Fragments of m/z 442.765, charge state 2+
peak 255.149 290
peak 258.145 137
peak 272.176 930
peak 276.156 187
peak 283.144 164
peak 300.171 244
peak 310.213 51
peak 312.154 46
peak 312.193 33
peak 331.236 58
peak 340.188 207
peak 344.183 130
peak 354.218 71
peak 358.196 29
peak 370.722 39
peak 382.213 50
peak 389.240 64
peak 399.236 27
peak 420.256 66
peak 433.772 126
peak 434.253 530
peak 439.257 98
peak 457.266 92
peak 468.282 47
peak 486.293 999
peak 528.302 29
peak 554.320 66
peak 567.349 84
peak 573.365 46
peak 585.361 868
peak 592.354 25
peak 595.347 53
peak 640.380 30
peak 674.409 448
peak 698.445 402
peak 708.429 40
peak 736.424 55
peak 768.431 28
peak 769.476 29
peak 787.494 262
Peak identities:
mz,ion
276.156,y2 +EK
389.240,y3 +L
486.293,y4 +P
585.361,y5 +V
698.445,y6 +I
300.171,b2 +WI
399.236,b3 +V
258.145,y2-H2O
468.282,y4-H2O
567.349,y5-H2O
272.176,a2
434.253,precursor-NH3^2+
310.213,IVP internal
340.188,PLE internal
439.257,VPLE internal
Peptide matches:
#1 WIVPLEK (secure)
Molecular formula: C44H69N9O10 | Matched intensity: 68% | Cleavages seen: 5 of 6 | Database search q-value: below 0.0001 | Taxon: Myxococcus xanthus | Residues whose order the peaks leave open: E6-K7

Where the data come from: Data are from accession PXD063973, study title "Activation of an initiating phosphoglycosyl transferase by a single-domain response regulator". organism=Myxococcus xanthus DK 1622. The sample: strain: DK1622 background; material: cells. Proteolysis: trypsin. For these measurements the instrument was Orbitrap Exploris 480 and fragmentation was done by HCD.